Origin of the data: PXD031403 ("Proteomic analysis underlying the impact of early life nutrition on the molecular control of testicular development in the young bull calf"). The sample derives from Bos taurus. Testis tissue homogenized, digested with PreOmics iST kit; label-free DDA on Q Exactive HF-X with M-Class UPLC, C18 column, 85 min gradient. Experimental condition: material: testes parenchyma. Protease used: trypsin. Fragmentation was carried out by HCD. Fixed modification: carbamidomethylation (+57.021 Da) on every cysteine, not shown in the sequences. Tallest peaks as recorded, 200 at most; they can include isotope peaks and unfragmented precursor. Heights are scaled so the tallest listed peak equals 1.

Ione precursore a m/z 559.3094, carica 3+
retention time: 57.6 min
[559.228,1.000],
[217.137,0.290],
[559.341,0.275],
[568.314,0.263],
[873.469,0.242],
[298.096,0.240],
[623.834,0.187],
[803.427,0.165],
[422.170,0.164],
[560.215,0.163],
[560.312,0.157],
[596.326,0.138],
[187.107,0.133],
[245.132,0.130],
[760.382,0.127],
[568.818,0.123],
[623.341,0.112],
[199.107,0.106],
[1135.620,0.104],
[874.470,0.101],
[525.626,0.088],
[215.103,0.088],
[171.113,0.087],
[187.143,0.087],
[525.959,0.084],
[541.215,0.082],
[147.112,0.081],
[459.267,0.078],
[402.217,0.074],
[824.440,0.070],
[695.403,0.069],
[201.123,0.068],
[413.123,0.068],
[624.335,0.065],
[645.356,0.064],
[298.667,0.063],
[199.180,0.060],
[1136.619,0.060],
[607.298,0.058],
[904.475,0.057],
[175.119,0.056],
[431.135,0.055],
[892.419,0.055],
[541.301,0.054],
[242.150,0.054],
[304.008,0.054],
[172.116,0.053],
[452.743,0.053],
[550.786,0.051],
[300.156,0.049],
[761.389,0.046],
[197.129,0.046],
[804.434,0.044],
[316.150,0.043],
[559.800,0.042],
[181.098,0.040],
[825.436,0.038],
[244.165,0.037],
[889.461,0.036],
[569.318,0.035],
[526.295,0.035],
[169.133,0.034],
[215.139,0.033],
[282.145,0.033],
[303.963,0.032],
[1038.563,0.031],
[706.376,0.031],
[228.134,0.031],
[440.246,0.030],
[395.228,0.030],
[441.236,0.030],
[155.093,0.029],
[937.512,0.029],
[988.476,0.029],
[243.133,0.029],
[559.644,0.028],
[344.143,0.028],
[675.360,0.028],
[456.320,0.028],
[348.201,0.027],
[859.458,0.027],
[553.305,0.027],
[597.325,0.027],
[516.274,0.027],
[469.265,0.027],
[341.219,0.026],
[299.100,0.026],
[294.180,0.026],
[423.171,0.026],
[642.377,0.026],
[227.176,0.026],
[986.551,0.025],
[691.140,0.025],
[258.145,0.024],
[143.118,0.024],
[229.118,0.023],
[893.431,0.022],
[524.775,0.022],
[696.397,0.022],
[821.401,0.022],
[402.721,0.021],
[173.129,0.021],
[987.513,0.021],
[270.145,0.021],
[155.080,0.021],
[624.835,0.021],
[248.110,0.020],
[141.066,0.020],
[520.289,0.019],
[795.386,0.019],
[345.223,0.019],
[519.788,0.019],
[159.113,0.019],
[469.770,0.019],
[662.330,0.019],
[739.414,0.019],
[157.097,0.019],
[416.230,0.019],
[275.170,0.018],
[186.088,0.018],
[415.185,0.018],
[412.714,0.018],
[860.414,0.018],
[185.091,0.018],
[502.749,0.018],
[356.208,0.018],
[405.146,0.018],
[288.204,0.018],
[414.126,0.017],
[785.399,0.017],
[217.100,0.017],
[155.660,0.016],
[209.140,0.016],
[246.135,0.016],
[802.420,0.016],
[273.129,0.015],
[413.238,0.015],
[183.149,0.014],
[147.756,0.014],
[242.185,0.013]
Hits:
#1 TPTLQPTLEVHNGLR: high
Modifications: none; Monoisotopic mass: 1674.9053 Da; Precursor error: +0.6 ppm; Bond coverage: 14 of 14; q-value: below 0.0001; Precursor neutral mass: 1674.906 Da; Order not fixed by the main ion series: none
Matched peaks: y10(2+) 568.314, y11-NH3(2+) 623.834, y5 596.326, y10(2+) 13C 568.818, y11-H2O(2+) 623.341, b2 199.107, y10 1135.620, y14(3+) 525.626, a2 171.113, y14(3+) 13C 525.959, y4 459.267, y7 824.440, y11-NH3(2+) 13C 624.335, y5(2+) 298.667, y10 13C 1136.619, y1 175.119, b5 541.301, b3 300.156, b2-H2O 181.098, y7 13C 825.436, y10(2+) 13C2 569.318, y14(3+) 13C2 526.295, b3-H2O 282.145, y9 1038.563, b4-H2O 395.228, int. PTLE 441.236, y8 937.512, y6(2+) 348.201, prec-H2O(3+) 553.305, y5 13C 597.325, y8(2+) 469.265, y11-NH3(2+) 13C2 624.835, y9(2+) 13C 520.289, y3 345.223, y9(2+) 519.788, y8(2+) 13C 469.770, y13(2+) 739.414, y2 288.204, b4 413.238
Probable second peptide in the scan: DVTPVDFTPK/2 at m/z 559.79, with y1 147.112, b2 215.103, y2 244.165, b3 316.150, y6 706.376, y7 803.427, y8 904.475